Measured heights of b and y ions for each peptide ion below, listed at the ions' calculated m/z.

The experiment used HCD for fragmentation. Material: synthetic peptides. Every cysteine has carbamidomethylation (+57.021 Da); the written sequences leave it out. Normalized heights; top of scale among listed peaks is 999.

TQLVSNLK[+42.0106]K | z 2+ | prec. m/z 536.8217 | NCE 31
147.113 50 y1
230.114 979 b2
317.218 200 y2
343.198 270 b3
365.727 20 y6++
430.302 70 y3
442.266 20 b4
544.345 90 y4
631.377 579 y5
730.446 569 y6
756.425 10 b7
843.530 999 y7

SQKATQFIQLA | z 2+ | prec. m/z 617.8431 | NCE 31
203.139 799 y2
216.098 350 b2
322.672 80 b6++
331.198 220 y3
344.193 110 b3
396.206 529 b7++
415.230 170 b4
452.748 280 b8++
516.278 160 b5
516.777 250 b9++
573.319 150 b10++
644.336 400 b6
791.405 999 b7
904.489 629 b8
1019.588 100 y9
1032.547 599 b9

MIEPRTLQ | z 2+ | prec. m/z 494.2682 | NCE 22
147.076 250 y1
245.132 519 b2
260.160 40 y2
372.206 50 y6++
374.174 190 b3
428.748 50 y7++
614.362 679 y5
743.405 999 y6
841.460 150 b7
856.489 160 y7